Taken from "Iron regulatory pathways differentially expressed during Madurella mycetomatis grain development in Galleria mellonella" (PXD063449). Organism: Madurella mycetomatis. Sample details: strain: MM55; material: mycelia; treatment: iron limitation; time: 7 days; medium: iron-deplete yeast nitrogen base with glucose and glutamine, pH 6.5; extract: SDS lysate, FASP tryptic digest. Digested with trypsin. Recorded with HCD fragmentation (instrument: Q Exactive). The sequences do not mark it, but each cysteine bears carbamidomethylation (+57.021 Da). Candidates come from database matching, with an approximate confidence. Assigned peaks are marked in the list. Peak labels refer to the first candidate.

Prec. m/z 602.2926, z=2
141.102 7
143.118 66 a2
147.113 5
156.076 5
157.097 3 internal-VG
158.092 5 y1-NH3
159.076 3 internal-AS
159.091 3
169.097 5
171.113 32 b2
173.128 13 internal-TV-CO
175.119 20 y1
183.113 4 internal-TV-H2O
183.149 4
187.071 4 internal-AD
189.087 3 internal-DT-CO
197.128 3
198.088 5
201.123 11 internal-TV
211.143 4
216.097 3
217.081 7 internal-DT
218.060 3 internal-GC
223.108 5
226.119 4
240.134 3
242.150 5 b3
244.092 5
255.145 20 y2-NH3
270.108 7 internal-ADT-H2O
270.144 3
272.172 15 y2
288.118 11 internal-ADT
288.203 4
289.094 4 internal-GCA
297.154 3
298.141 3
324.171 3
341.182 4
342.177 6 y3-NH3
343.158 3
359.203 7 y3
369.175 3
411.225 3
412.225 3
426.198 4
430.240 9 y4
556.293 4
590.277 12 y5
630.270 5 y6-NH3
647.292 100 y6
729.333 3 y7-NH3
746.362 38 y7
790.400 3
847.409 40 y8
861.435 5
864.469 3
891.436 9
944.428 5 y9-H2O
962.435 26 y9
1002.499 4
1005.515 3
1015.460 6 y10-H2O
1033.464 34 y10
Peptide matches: {"GIADTVGCASPR": "99%"}
Modified residues: only the fixed ones
Calculated mass: 1202.5714 Da
Precursor mass error: -0.6 ppm
Explained intensity: 80%
Bonds covered: 10 of 11
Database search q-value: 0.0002
From protein: homocitrate synthase (MMYC01_204791, A0A175W3F7)
Taxon: Madurella mycetomatis
Precursor neutral mass: 1202.571 Da
Peptide ends: one end was not made by the enzyme